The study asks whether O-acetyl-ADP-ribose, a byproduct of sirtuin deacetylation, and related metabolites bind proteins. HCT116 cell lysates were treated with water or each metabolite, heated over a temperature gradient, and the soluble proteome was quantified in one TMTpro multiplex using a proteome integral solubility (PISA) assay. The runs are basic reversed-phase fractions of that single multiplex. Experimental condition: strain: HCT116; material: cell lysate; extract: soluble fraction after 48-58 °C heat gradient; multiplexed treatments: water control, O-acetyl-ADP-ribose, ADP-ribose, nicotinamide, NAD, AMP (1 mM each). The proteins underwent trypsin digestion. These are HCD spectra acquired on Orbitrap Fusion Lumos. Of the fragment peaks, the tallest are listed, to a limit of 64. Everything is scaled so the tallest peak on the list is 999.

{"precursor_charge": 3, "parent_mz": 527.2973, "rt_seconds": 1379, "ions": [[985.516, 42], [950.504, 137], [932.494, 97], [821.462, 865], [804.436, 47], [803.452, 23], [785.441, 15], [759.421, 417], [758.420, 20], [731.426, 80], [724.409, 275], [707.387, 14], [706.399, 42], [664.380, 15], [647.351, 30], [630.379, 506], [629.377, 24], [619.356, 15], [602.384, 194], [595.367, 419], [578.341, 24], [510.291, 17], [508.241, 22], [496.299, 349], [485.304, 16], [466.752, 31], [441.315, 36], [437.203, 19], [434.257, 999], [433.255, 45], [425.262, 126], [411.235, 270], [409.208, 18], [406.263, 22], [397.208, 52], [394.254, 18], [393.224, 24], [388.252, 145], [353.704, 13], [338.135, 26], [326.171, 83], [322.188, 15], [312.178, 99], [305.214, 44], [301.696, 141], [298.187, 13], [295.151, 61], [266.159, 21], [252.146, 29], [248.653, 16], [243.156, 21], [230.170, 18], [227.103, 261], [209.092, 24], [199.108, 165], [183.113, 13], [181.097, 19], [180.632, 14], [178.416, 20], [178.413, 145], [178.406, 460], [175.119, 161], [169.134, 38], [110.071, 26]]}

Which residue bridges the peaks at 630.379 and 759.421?
The gap equals 129.042 and corresponds to glutamate (E), which has a residue mass of 129.043.

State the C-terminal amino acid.
R, arginine.

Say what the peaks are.
175.119	y1
312.178	y2
425.262	y3
496.299	y4
248.653	y4^2+
595.367	y5
298.187	y5^2+
724.409	y6
821.462	y7
411.235	y7^2+
950.504	y8
434.257	b1
630.379	b3
759.421	b4
985.516	b6
295.151	y2-17
578.341	y5-17
706.399	y6-18
707.387	y6-17
353.704	y6-18^2+
803.452	y7-18
804.436	y7-17
932.494	y8-18
466.752	y8-18^2+
406.263	a1
602.384	a3
731.426	a4
199.108	int EP-28
209.092	int EP-18
227.103	int EP
322.188	int AIH
326.171	int PVE
397.208	int PEVA
510.291	int PEVAI
647.351	int PEVAIH
110.071	imm. H
305.214	tag ion

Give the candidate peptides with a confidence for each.
[TMTpro]-T[Formyl]PVEPEVAIHR
Certainty: 85%
Could also be: nothing close

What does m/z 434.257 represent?
m/z 434.257 is labelled b1, which refers to the first residue (T), charge 1+.

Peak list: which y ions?
y1, y2, y3, y4, y5, y6, y7 and y8.

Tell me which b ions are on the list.
b1, b3, b4 and b6.